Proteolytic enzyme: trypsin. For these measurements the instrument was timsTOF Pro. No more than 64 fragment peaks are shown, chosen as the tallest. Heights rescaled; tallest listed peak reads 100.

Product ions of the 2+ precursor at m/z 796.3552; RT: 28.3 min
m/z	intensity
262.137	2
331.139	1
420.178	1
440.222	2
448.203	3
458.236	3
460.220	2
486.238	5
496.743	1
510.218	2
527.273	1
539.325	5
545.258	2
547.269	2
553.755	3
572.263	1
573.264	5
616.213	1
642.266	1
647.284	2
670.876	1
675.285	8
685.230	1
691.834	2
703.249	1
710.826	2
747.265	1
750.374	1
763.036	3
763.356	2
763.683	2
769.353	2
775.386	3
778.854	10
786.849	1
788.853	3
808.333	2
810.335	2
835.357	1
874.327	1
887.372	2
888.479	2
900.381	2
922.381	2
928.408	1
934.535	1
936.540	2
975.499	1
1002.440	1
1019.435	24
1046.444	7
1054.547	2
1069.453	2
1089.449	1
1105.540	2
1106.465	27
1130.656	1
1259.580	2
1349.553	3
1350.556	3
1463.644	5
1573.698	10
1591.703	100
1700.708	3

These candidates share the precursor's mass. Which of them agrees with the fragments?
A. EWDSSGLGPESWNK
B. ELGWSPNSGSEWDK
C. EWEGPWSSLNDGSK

B, peptide ELGWSPNSGSEWDK. Matching the b and y ions to the spectrum gives 0 for A, 10 for B and 0 for C.

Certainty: firm, 99%
Peak labels: y10 at 1106.465; y9 at 1019.435; y12++ at 675.285; b5 at 573.264; y12 iso1 at 1350.556; y12 at 1349.553; y7 at 808.333; y8 at 922.381; y9++ at 510.218; y2 at 262.137; b9 at 928.408; internal GWS at 331.139; y10-NH3 at 1089.449